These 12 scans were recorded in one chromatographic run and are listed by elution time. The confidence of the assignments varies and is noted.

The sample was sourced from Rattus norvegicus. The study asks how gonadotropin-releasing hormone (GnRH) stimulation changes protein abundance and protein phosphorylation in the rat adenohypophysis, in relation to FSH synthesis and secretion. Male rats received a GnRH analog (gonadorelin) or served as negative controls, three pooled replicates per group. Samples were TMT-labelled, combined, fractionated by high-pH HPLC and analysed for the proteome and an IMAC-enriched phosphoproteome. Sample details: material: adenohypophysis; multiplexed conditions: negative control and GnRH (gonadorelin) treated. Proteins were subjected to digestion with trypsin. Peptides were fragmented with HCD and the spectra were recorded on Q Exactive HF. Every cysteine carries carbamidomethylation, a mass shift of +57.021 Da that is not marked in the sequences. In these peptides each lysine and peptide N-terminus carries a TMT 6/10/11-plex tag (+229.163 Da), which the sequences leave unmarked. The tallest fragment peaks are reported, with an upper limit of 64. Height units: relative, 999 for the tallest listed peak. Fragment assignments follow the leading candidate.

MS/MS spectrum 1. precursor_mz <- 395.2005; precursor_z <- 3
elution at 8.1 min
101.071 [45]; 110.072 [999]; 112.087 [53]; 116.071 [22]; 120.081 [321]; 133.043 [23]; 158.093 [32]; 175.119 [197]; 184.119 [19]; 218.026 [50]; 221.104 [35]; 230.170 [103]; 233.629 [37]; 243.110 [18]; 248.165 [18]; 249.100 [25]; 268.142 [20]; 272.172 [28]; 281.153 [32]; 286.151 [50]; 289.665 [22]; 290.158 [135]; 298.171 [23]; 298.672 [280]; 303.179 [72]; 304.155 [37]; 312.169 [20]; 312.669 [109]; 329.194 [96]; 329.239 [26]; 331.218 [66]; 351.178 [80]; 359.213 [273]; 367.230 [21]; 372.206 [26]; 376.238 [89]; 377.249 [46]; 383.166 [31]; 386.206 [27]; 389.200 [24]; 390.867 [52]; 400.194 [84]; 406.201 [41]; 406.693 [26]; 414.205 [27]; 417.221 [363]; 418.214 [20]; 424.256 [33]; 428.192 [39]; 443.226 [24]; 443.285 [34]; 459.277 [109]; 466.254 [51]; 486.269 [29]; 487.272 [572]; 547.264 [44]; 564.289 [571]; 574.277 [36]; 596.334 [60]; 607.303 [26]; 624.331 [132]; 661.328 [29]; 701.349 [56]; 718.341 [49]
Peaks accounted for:
175.119 → y1 +R
272.172 → y2 +P
329.194 → y3 +G
466.254 → y4 +H
233.629 → y4^2
329.239 → b1 +V
443.285 → b2 +N
718.341 → b4 +CD
158.093 → y1-NH3
312.169 → y3-NH3
389.200 → precursor-H2O^3
110.072 → Imm-H
112.087 → Imm-R-NH3
133.043 → Imm-C(cam)
230.170 → tag ion
Top hit: VNCDHGPR
ID confidence: fairly high
Explained intensity: 29% | Taxon: Rattus norvegicus

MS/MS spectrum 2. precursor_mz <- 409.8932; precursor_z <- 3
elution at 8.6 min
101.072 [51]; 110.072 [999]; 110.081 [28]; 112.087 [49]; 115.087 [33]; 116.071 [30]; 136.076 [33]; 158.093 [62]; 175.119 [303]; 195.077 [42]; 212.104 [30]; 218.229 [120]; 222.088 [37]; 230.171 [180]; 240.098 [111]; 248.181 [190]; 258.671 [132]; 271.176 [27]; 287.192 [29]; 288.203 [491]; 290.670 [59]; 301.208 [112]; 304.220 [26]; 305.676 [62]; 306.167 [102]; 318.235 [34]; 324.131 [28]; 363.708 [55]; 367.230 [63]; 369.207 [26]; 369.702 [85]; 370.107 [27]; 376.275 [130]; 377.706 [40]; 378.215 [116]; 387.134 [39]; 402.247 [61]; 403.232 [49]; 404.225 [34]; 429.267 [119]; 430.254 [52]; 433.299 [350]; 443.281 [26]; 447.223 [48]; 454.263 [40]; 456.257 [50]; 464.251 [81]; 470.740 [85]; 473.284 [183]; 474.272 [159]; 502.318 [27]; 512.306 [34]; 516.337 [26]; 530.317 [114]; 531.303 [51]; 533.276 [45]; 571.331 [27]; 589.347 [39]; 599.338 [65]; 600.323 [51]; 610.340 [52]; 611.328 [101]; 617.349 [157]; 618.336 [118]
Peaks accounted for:
175.119 → y1 +R
288.203 → y2 +L
403.232 → y3 +N[Deamidated]
474.272 → y4 +A
611.328 → y5 +H
306.167 → y5^2
301.208 → b1 +A
429.267 → b2 +Q
530.317 → b3 +T
617.349 → b4 +S
377.706 → b5^2 +H
470.740 → b7^2 +AN[Deamidated]
158.093 → y1-NH3
271.176 → y2-NH3
456.257 → y4-H2O
512.306 → b3-H2O
599.338 → b4-H2O
600.323 → b4-NH3
502.318 → a3
404.225 → precursor-NH3^3
324.131 → internal-HAN[Deamidated]
101.072 → Imm-Q
110.072 → Imm-H
112.087 → Imm-R-NH3
230.171 → tag ion
Top hit: AQTSHAN[Deamidated]LR
ID confidence: high
Explained intensity: 56% | Taxon: Rattus norvegicus

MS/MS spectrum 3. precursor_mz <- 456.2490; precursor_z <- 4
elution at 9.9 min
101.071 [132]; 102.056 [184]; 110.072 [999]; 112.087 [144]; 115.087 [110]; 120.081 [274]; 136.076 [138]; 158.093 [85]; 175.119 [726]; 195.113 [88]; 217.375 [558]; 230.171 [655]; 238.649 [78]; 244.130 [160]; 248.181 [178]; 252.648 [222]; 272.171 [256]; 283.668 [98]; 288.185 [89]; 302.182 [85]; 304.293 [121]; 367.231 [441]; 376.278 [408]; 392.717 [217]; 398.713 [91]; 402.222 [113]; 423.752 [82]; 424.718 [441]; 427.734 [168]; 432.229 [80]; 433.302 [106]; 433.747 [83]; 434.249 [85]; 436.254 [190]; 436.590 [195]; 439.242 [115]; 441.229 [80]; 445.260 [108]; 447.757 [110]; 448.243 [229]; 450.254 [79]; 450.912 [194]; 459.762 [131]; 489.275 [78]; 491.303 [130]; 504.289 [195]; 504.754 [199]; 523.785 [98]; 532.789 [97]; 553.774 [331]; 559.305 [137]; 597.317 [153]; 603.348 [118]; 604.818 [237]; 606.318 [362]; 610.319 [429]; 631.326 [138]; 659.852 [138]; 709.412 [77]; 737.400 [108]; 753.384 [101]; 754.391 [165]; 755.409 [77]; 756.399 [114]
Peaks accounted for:
376.278 → y1 +K
427.734 → y5^2
553.774 → y7^2 +HD
610.319 → y8^2 +L
659.852 → y9^2 +V
367.231 → b1 +H
504.289 → b2 +H
252.648 → b2^2
302.182 → b3^2 +V
101.071 → Imm-Q
110.072 → Imm-H
230.171 → tag ion
Top hit: HHVLHDQNVDK, carrying a sodium ion in place of a proton (+21.982 Da) at an undetermined site
ID confidence: fairly high

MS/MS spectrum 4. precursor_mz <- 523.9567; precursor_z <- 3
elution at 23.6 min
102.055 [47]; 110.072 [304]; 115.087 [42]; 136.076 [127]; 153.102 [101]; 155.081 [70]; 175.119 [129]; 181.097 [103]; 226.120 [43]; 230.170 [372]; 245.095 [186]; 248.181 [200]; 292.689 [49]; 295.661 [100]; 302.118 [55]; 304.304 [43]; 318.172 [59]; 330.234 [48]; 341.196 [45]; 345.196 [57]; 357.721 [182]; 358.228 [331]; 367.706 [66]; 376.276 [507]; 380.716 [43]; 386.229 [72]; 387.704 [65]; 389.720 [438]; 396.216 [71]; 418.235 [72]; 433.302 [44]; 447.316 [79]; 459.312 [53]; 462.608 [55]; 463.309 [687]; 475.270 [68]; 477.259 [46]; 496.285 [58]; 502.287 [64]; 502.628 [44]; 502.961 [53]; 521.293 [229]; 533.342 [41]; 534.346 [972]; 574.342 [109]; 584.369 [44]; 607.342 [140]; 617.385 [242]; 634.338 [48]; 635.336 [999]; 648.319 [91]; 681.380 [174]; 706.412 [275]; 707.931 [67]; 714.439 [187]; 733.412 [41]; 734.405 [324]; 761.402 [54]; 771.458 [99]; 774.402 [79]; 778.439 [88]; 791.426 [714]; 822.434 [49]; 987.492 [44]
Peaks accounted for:
376.276 → y1 +K
463.309 → y2 +S
534.346 → y3 +A
681.380 → y4 +M[Oxidation]
341.196 → y4^2
778.439 → y5 +P
389.720 → y5^2
418.235 → y6^2 +G
358.228 → b1 +Q
521.293 → b2 +Y
635.336 → b3 +N
734.405 → b4 +V
791.426 → b5 +G
617.385 → y4-CH4SO
714.439 → y5-CH4SO
761.402 → y5-NH3
357.721 → y5-CH4SO^2
380.716 → y5-H2O^2
771.458 → y6-CH4SO
386.229 → y6-CH4SO^2
774.402 → b5-NH3
330.234 → a1
607.342 → a3
706.412 → a4
502.287 → precursor-CH4SO^3
155.081 → internal-GP
245.095 → internal-PM[Oxidation]
302.118 → internal-GPM[Oxidation]
136.076 → Imm-Y
230.170 → tag ion
Top hit: QYNVGPM[Oxidation]ASK isolated at M+1
ID confidence: high
Explained intensity: 76% | Taxon: Rattus norvegicus

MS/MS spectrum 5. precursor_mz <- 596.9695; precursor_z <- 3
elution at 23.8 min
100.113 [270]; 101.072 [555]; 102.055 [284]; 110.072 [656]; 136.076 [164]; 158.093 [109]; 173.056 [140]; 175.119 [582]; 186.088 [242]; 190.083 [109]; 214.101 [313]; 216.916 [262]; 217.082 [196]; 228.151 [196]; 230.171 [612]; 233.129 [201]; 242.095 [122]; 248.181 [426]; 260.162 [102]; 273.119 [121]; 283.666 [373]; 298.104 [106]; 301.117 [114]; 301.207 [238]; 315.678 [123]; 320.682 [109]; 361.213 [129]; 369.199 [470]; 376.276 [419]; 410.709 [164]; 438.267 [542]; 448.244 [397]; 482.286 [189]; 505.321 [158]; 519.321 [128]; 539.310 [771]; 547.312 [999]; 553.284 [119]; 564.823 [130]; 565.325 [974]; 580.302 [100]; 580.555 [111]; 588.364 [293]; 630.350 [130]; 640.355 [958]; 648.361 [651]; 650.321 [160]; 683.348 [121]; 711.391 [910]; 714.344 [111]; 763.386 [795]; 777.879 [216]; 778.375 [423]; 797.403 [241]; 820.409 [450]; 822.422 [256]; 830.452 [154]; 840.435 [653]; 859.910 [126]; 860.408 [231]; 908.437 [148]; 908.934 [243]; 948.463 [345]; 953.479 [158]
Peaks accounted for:
175.119 → y1 +R
369.199 → y3 +GH
482.286 → y4 +L
539.310 → y5 +G
640.355 → y6 +T
320.682 → y6^2
711.391 → y7 +A
840.435 → y8 +E
714.344 → y14^2
361.213 → b1 +M
448.244 → b2 +S
547.312 → b3 +V
648.361 → b4 +T
763.386 → b5 +D
820.409 → b6 +G
948.463 → b7 +Q
158.093 → y1-NH3
233.129 → y4-NH3^2
822.422 → y8-H2O
630.350 → b4-H2O
519.321 → a3
173.056 → internal-DG
186.088 → internal-GQ
217.082 → internal-TD
301.117 → internal-DGQ
101.072 → Imm-Q
102.055 → Imm-E
110.072 → Imm-H
230.171 → tag ion
Top hit: MSVTDGQEATGLGHR isolated at M+1
ID confidence: high
Explained intensity: 60% | Taxon: Rattus norvegicus

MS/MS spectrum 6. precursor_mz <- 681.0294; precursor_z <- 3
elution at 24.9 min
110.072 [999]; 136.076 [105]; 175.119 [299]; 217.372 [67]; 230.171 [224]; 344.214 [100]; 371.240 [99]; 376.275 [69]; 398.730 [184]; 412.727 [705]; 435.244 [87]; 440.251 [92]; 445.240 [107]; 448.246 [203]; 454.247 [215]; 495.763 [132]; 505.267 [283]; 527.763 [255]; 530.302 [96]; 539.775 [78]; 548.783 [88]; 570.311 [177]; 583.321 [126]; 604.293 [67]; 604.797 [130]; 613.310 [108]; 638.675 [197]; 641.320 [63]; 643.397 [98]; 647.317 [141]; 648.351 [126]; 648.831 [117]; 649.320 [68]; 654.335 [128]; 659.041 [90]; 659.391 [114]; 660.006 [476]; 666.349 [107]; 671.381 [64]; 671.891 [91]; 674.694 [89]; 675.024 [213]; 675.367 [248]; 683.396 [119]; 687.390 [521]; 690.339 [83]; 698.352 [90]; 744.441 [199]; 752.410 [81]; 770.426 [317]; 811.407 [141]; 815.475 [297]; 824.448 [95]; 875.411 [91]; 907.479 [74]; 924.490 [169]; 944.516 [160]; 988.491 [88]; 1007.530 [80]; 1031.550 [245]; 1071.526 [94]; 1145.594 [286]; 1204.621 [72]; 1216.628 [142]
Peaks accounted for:
175.119 → y1 +R
530.302 → y4 +NQL
744.441 → y6 +TI
815.475 → y7 +A
944.516 → y8 +E
1031.550 → y9 +S
1145.594 → y10 +N
1216.628 → y11 +A
687.390 → b4
824.448 → b5 +H
412.727 → b5^2
448.246 → b6^2 +A
505.267 → b7^2 +N
548.783 → b8^2 +S
613.310 → b9^2 +E
648.831 → b10^2 +A
539.775 → b8-H2O^2
604.797 → b9-NH3^2
690.339 → b11-H2O^2
659.391 → a4
674.694 → precursor-H2O^3
675.024 → precursor-NH3^3
110.072 → Imm-H
230.171 → tag ion
Top hit: LQSEHANSEATINQLR isolated at M+1
ID confidence: high
Explained intensity: 53% | Taxon: Rattus norvegicus

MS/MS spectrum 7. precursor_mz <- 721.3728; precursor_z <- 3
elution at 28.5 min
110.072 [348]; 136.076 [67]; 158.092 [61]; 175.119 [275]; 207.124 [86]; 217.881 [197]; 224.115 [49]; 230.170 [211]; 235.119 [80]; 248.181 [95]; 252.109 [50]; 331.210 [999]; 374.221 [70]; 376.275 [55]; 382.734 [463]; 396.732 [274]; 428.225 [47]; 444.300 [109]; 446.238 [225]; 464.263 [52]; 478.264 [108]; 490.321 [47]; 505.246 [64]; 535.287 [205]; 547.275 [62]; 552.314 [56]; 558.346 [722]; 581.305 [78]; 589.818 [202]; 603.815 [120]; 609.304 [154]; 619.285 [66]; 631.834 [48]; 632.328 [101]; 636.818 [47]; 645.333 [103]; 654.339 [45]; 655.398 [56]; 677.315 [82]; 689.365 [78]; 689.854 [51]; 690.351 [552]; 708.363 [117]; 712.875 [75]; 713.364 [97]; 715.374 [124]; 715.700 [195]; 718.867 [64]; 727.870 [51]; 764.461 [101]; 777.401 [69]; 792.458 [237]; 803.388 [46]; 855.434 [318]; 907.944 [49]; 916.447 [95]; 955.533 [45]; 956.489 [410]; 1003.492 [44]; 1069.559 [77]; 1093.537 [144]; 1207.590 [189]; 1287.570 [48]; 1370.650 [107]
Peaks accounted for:
175.119 → y1 +R
331.210 → y3 +GV
446.238 → y4 +N[Deamidated]
609.304 → y5 +Y
708.363 → y6 +V
855.434 → y7 +F
428.225 → y7^2
956.489 → y8 +T
1093.537 → y9 +H
547.275 → y9^2
1207.590 → y10 +N
1370.650 → y11 +Y
444.300 → b2 +TL
558.346 → b3 +N
655.398 → b4 +P
792.458 → b5 +H
396.732 → b5^2
955.533 → b6 +Y
478.264 → b6^2
1069.559 → b7 +N
535.287 → b7^2
603.815 → b8^2 +H
654.339 → b9^2 +T
727.870 → b10^2 +F
777.401 → b11^2 +V
916.447 → b13^2 +YN[Deamidated]
158.092 → y1-NH3
677.315 → y11-NH3^2
645.333 → b9-H2O^2
718.867 → b10-H2O^2
907.944 → b13-NH3^2
764.461 → a5
715.374 → precursor-H2O^3
715.700 → precursor-NH3^3
207.124 → internal-PH-CO
224.115 → internal-NH-CO
235.119 → internal-PH
252.109 → internal-NH
110.072 → Imm-H
136.076 → Imm-Y
230.170 → tag ion
Top hit: TLNPHYNHTFVYN[Deamidated]GVR
ID confidence: high
Explained intensity: 73% | Taxon: Rattus norvegicus

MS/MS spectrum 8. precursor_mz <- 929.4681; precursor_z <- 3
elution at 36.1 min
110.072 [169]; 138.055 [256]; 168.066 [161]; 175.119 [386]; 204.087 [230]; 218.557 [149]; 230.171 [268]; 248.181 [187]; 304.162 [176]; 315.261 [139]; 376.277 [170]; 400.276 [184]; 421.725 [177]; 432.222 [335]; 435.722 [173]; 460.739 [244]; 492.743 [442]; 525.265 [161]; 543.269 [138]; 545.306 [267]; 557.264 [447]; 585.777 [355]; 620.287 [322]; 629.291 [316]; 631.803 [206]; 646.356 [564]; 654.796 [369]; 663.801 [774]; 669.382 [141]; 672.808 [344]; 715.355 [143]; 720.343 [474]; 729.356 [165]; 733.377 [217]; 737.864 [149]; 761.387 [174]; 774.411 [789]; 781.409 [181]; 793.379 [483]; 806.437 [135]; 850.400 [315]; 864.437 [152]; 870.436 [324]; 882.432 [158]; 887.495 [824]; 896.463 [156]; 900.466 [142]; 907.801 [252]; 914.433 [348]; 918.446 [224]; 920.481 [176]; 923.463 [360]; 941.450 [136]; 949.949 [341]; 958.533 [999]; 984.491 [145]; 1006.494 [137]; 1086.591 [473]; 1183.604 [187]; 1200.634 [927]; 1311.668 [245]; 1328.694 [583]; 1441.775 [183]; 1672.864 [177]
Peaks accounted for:
175.119 → y1 +R
304.162 → y2 +E
432.222 → y3 +Q
545.306 → y4 +L
646.356 → y5 +T
774.411 → y6 +Q
887.495 → y7 +L
958.533 → y8 +A
1086.591 → y9 +Q
1200.634 → y10 +N
1328.694 → y11 +Q
1441.775 → y12 +L
1672.864 → y15 +GSS
733.377 → b4
870.436 → b5 +H
435.722 → b5^2
492.743 → b6^2 +N
557.264 → b7^2 +E
585.777 → b8^2 +G
629.291 → b9^2 +S
672.808 → b10^2 +S
729.356 → b11^2 +L
793.379 → b12^2 +Q
850.400 → b13^2 +N
914.433 → b14^2 +Q
949.949 → b15^2 +A
1006.494 → b16^2 +L
1183.604 → y10-NH3
1311.668 → y11-NH3
669.382 → b4-CH4SO
806.437 → b5-CH4SO
920.481 → b6-CH4SO
620.287 → b9-H2O^2
663.801 → b10-H2O^2
720.343 → b11-H2O^2
315.261 → a1
907.801 → precursor-CH4SO^3
923.463 → precursor-NH3^3
110.072 → Imm-H
230.171 → tag ion
Top hit: IM[Oxidation]QDHNEGSSLQNQALQTLQER isolated at M+1
ID confidence: high
Explained intensity: 77% | Taxon: Rattus norvegicus

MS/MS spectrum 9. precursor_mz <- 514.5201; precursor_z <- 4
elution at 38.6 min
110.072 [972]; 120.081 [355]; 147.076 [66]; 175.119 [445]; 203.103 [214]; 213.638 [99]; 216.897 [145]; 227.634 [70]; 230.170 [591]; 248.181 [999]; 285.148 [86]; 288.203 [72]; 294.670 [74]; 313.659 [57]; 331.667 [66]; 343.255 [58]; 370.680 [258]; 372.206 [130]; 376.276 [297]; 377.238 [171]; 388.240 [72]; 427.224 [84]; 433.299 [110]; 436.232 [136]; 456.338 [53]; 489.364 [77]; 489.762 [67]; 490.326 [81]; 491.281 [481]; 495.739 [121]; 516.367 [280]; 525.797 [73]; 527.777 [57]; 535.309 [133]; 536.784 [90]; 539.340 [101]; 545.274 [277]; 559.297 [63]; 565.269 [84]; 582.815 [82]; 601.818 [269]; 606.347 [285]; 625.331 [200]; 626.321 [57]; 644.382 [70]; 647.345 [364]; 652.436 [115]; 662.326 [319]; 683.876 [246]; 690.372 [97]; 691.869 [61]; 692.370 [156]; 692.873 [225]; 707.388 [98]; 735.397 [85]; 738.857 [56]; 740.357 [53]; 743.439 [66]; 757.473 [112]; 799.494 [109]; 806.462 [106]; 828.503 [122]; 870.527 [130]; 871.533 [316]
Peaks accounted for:
376.276 → y1 +K
433.299 → y2 +G
495.739 → y7^2
545.274 → y8^2 +V
601.818 → y9^2 +L
227.634 → b2^2 +SH
285.148 → b3^2 +D
626.321 → b4 +G
313.659 → b4^2
740.357 → b5 +N
370.680 → b5^2
427.224 → b6^2 +L
110.072 → Imm-H
120.081 → Imm-F
230.170 → tag ion
Top hit: SHDGNLLVSADDFGK, carrying a sodium ion in place of a proton (+21.982 Da) at an undetermined site
ID confidence: fairly high
Taxon: Rattus norvegicus

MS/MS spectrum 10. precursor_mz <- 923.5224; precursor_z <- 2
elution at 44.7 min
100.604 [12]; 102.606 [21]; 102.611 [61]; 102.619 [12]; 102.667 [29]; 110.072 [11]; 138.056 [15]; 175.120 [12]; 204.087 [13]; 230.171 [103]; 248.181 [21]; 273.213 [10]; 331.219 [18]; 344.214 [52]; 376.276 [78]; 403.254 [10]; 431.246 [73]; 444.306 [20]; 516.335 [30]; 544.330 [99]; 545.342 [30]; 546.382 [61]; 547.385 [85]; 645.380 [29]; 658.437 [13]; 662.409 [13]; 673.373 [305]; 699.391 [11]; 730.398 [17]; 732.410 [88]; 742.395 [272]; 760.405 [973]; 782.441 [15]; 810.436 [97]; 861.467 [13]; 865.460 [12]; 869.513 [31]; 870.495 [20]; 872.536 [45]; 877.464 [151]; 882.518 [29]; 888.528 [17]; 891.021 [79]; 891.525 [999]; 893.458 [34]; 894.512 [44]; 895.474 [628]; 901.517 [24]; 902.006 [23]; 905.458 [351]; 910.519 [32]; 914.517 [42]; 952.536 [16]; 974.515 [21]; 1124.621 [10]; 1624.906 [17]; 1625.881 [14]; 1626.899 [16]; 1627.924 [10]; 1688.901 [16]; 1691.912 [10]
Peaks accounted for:
376.276 → y1 +K
952.536 → y7
331.219 → b1 +T
444.306 → b2 +L
545.342 → b3 +T
658.437 → b4 +I
894.512 → b6 +VD[Cation:Na]
1124.621 → y9-CH4SO
891.525 → precursor-CH4SO^2
914.517 → precursor-H2O^2
230.171 → tag ion
Top hit: TLTIVDTGIGM[Oxidation]TK with a sodium ion in place of a proton (+21.982 Da) (unlocalised)
ID confidence: very low
Other possibilities: TLTLVDTGIGM[Oxidation]TK + a sodium ion in place of a proton (+21.982 Da) (site open) (very low)

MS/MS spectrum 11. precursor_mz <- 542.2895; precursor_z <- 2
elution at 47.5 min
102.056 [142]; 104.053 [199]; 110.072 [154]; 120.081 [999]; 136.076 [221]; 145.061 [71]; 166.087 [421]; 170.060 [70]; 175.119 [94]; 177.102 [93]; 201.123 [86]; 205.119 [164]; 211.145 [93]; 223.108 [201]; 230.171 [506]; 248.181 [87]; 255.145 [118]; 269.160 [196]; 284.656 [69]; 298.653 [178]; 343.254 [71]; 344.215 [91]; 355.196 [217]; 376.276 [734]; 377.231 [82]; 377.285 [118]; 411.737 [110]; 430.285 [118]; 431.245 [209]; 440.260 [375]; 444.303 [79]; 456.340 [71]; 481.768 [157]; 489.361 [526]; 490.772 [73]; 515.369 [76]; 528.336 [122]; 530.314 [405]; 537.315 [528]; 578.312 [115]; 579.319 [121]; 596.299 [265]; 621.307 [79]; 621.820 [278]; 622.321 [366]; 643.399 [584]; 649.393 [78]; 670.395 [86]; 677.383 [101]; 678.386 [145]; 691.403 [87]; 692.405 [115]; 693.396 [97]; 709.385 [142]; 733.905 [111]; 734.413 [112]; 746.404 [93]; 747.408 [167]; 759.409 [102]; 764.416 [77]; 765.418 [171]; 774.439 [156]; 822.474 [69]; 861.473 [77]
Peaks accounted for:
166.087 → y1 +F
223.108 → y2 +G
344.215 → b1 +N
431.245 → b2 +S
530.314 → b3 +V
643.399 → b4 +L
774.439 → b5 +M
861.473 → b6 +S
104.053 → Imm-M
120.081 → Imm-F
230.171 → tag ion
Top hit: NSVLMSGF
ID confidence: high
Explained intensity: 32% | Taxon: Rattus norvegicus

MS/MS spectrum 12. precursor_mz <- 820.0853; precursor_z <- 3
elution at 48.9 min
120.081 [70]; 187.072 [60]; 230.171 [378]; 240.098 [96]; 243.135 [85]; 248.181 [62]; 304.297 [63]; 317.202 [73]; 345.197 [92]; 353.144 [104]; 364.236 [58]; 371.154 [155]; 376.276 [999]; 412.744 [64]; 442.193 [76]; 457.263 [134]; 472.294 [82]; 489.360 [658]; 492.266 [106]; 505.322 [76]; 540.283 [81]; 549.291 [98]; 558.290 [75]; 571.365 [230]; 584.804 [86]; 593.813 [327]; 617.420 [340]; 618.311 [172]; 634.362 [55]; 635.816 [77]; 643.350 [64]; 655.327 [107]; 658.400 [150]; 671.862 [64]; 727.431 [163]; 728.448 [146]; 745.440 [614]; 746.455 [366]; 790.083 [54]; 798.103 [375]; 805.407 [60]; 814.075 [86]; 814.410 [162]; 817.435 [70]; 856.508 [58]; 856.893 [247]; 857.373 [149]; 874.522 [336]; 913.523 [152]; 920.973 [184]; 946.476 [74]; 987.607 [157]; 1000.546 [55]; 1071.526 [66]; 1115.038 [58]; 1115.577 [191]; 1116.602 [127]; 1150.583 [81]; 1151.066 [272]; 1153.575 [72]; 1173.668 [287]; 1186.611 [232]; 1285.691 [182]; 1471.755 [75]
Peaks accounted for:
376.276 → y1 +K
489.360 → y2 +L
746.455 → y4 +QE
920.973 → y13^2
1071.526 → y15^2 +WD
317.202 → b1 +S
618.311 → b3 +WD
946.476 → b6 +TNL
728.448 → y4-H2O
814.075 → precursor-H2O^3
814.410 → precursor-NH3^3
230.171 → tag ion
Top hit: SWDTNLIECNLDQELK plus a sodium ion in place of a proton (+21.982 Da), site not determined
ID confidence: low